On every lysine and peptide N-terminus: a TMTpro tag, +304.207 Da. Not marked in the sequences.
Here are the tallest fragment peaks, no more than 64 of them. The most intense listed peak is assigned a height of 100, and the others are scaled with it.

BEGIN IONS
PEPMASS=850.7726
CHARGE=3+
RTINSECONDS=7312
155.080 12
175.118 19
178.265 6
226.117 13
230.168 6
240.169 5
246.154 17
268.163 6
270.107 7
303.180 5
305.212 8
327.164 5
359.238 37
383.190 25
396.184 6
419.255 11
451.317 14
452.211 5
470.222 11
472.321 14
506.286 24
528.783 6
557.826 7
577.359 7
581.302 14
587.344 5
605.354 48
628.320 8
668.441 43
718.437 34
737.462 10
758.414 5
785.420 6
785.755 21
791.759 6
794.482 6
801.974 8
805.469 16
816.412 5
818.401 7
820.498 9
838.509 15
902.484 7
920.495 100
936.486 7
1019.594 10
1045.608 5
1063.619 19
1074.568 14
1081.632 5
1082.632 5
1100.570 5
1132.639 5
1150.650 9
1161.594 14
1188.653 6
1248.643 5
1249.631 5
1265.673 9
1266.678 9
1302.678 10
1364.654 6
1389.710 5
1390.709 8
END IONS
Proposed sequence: NSVLSDPGLDSPQTS(+79.97)PVILAR (0.98)
Mods: phosphorylation on S15; Elemental formula: C101[13C]7H182N27[15N]2O39P; Precursor mass error: -4.0 ppm; Intensity explained: 74%; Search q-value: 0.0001; Measured neutral mass: 2549.296 Da
Labelled peaks: int. PG at 155.080, y1 at 175.118, int. PQ at 226.117, y2 at 246.154, int. PGL at 268.163, int. DPG at 270.107, intact tag at 305.212, int. PQT at 327.164, y3 at 359.238, int. DPGL at 383.190, b1 at 419.255, int. PGLDS at 470.222, y4 at 472.321, b2 at 506.286, a3 at 577.359, y10++ at 581.302, b3-H2O at 587.344, b3 at 605.354, y6 at 668.441, b4 at 718.437, y7-H3PO4 at 737.462, b5 at 805.469, y8-H3PO4 at 838.509, b6-H2O at 902.484, b6 at 920.495, y8 at 936.486, y10-H3PO4 at 1063.619, b8 at 1074.568, y11-H3PO4 at 1150.650, y10 at 1161.594, y12-H3PO4 at 1265.673, y12-H3PO4 13C at 1266.678, b10 at 1302.678, b11 at 1389.710

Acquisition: Sample conditions: fraction: 7. Protease for the digest: trypsin. Fragmentation used: HCD.